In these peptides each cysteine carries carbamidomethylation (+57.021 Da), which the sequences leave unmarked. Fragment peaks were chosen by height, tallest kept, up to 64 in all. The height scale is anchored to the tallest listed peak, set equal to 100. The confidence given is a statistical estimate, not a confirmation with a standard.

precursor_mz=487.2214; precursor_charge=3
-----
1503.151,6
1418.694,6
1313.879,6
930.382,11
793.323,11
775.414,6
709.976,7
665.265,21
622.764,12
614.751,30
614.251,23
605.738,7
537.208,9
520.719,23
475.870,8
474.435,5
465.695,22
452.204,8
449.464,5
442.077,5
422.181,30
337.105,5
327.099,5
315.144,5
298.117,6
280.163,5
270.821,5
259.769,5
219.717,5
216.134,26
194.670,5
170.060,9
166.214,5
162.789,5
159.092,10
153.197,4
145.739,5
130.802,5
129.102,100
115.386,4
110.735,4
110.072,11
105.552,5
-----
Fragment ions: 622.764 (y11²⁺); 216.134 (b2); 614.251 (y11-NH3²⁺); 520.719 (b10-NH3²⁺); 614.751 (y11-NH3²⁺ isotope)
Candidate sequences:
1. KSSPENADNNNNR: 60%

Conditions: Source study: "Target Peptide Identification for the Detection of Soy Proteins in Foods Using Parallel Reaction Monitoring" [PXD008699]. Sample organism: Glycine max. Sample details: material: seed (soy ingredient); extract: Tris-HCl urea DTT PVPP buffer, tryptic digest. Proteins were proteolysed with trypsin. Fragmentation: HCD; instrument: Q Exactive.